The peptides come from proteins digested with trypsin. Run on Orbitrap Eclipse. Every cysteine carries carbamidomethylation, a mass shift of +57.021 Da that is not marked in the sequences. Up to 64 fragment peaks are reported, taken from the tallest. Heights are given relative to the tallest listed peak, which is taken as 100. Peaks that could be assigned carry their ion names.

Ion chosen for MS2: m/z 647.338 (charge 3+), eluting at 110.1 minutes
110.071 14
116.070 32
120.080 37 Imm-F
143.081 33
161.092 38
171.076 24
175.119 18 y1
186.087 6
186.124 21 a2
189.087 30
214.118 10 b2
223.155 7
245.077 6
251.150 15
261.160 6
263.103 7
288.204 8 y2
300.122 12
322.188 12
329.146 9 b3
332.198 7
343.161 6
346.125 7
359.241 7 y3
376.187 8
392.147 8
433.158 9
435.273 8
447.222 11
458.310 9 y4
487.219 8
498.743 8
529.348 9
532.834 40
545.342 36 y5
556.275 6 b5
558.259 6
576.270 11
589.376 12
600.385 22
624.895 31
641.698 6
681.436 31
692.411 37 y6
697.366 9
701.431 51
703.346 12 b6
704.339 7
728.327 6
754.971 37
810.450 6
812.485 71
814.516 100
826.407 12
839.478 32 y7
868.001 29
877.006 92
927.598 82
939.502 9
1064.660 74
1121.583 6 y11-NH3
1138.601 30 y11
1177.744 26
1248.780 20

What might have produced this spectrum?
NVDLNFVGGGQFFSVALR
Match confidence: high, 99%

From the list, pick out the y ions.
y1, y2, y3, y4, y5, y6, y7 and y11.

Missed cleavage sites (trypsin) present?
Zero.